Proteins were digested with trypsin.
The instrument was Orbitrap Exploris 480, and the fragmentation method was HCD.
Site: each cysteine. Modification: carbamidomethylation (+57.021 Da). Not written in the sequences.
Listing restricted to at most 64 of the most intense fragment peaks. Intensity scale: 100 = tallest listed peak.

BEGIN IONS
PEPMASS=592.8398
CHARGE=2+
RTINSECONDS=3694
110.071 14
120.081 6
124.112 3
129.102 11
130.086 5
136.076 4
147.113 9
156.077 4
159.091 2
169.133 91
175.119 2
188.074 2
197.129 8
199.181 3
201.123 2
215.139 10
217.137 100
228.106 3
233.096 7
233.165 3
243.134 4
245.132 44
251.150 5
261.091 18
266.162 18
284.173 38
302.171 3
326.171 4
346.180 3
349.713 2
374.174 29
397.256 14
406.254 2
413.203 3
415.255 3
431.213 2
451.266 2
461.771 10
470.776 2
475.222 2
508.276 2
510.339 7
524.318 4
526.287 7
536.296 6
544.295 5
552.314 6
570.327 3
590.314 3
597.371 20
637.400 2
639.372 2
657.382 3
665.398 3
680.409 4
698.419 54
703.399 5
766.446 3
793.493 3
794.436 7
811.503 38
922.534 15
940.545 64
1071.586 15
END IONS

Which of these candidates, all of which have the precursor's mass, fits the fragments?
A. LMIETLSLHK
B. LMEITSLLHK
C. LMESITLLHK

Candidate B: LMEITSLLHK. Matched ions (b and y): 11 for A, 15 for B and 12 for C.

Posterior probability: 99%
Fragment matches: [(147.11, "y1"), (284.17, "y2"), (397.26, "y3"), (510.34, "y4"), (597.37, "y5"), (698.42, "y6"), (349.71, "y6^2+"), (811.50, "y7"), (406.25, "y7^2+"), (940.55, "y8"), (470.78, "y8^2+"), (1071.59, "y9"), (536.30, "y9^2+"), (245.13, "b2"), (374.17, "b3"), (129.10, "y1-18"), (130.09, "y1-17"), (266.16, "y2-18"), (680.41, "y6-18"), (793.49, "y7-18"), (922.53, "y8-18"), (461.77, "y8-18^2+"), (217.14, "a2"), (346.18, "a3"), (197.13, "int IT-18"), (201.12, "int SL"), (215.14, "int IT"), (233.10, "int ME-28"), (243.13, "int EI"), (251.15, "int LH"), (261.09, "int ME"), (302.17, "int ITS"), (415.26, "int ITSL"), (431.21, "int EITS"), (451.27, "int SLLH"), (475.22, "int MEIT"), (110.07, "imm H")]